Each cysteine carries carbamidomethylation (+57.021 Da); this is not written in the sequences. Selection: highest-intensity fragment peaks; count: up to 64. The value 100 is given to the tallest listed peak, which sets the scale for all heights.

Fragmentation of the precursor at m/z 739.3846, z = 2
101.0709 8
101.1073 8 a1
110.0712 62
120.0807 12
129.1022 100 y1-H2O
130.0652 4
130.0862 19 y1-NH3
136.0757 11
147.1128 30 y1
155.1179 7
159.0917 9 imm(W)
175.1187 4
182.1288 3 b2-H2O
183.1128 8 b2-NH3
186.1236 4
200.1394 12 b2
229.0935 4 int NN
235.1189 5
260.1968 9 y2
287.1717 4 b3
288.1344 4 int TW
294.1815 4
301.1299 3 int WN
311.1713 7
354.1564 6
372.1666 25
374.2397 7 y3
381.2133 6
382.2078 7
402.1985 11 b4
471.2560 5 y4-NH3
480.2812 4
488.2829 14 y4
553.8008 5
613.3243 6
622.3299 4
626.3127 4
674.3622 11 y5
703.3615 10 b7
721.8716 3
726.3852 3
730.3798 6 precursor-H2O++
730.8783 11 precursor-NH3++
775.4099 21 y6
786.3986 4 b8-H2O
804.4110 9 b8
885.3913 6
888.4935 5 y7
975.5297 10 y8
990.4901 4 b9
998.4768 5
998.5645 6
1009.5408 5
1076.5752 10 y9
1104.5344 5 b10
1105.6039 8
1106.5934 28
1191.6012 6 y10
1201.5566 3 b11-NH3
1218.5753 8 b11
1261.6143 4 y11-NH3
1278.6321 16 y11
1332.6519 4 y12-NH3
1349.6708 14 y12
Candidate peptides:
  KASDTSITWNNLK (0.99)
Modified residues: none
Calculated mass: 1476.7573 Da
Mass error: -1.8 ppm
Share of listed intensity explained: 61%
Bonds covered: 12 of 12
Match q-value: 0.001
Measured neutral mass: 1476.755 Da
Order not fixed by the main ion series: none

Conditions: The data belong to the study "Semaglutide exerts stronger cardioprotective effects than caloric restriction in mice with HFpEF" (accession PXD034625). In terms of species, the sample is from Mus musculus. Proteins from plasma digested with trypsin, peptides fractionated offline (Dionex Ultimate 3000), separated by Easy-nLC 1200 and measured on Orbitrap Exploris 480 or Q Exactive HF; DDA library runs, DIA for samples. Sample conditions: material: blood plasma. Digest: trypsin. Peptides were fragmented with HCD.